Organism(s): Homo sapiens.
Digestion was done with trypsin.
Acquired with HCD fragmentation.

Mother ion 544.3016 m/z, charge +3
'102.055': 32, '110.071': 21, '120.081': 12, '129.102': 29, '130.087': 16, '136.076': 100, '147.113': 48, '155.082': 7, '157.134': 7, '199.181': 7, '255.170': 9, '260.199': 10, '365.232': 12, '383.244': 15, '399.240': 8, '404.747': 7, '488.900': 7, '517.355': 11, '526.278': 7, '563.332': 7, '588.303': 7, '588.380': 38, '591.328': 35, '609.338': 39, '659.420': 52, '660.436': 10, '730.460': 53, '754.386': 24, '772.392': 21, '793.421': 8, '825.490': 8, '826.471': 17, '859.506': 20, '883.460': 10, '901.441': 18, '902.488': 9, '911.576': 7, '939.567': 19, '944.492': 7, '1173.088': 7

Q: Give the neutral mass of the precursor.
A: First m/z − 1.00728, then × 3: 1629.883 Da.

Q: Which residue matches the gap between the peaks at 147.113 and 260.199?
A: A gap of 113.086 fits leucine or isoleucine (L/I), residue mass 113.084.

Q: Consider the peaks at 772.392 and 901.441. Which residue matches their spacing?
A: Delta = 129.049; match: glutamate (E) (residue mass 129.043).

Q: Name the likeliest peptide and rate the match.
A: [+42.0106]-RLAPEYEAAATRLK (confidence 0.99)

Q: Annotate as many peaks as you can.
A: 136.076 [immonium Y] | 730.460 [y7] | 659.420 [y6] | 147.113 [y1] | 609.338 [b5] | 588.380 [y5] | 591.328 [b5-H2O] | 102.055 [immonium E] | 129.102 [y1-H2O] | 754.386 [b6-H2O] | 772.392 [b6] | 859.506 [y8] | 901.441 [b7] | 130.087 [y1-NH3] | 383.244 [b3] | 365.232 [b3-H2O] | 517.355 [y4] | 260.199 [y2]